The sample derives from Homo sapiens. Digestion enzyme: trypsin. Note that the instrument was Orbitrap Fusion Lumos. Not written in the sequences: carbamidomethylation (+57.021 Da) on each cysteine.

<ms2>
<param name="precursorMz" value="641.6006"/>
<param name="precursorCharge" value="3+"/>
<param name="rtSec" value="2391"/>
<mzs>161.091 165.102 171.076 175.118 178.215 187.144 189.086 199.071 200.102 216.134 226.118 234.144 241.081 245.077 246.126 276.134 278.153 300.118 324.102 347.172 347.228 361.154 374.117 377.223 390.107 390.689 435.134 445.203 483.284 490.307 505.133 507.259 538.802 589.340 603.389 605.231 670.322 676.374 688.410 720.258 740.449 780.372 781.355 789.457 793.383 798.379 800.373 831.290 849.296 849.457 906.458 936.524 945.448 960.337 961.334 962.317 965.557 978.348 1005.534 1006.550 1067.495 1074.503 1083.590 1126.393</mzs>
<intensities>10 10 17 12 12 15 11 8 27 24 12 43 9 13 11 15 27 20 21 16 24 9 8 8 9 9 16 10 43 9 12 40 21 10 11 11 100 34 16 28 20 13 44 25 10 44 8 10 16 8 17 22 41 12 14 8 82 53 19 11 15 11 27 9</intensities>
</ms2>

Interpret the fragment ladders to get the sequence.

The precursor's neutral mass is 1921.780 Da, given m/z 641.6006 and charge 3+.

Starting from water plus a proton (19.018), the y series reads from the C-terminus:
y2 234.144: +215.126 = possibly K + S (order not shown)
y3 347.228: +113.084 = L/I
y4 507.259: +160.031 = C(+57.02)
y5 670.322: +163.063 = Y
y6 798.379: +128.057 = Q
y7 945.448: +147.069 = F
Last y -> MH+ (whole peptide): 977.34 = unidentified residues

The b series is read from the N-terminus and starts from a proton (1.007):
b2 216.134: +215.127 = possibly K + S (order not shown)
b4 445.203: +229.069 = possibly D + N (order not shown)
b5 605.231: +160.028 = C(+57.02)
b6 720.258: +115.027 = D
b7 849.296: +129.038 = E
b8 978.348: +129.052 = E

What the steps support is {215.127}{229.069}CDEEFQYCL{215.126}; they leave the rest open. Each L may be isoleucine.

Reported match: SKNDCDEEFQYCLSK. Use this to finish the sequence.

SK weighs 215.127, for the gap of 215.127.
ND weighs 229.070, for the gap of 229.069.
SK weighs 215.127, for the gap of 215.126.
Whole peptide: calculated 1921.782 Da, measured 1921.780.

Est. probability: 0.99
Interpreted peaks: 216.134 (b2), 234.144 (y2), 245.077 (int DE), 276.134 (int FQ), 324.102 (int YC), 347.228 (y3), 361.154 (int CLS), 374.117 (int DEE), 390.107 (int NDC), 390.689 (y6-H2O²⁺), 445.203 (b4), 505.133 (int NDCD), 507.259 (y4), 605.231 (b5), 670.322 (y5), 720.258 (b6), 780.372 (y6-H2O), 781.355 (y6-NH3), 798.379 (y6), 831.290 (b7-H2O), 849.296 (b7), 945.448 (y7), 960.337 (b8-H2O), 961.334 (b8-H2O+i), 978.348 (b8)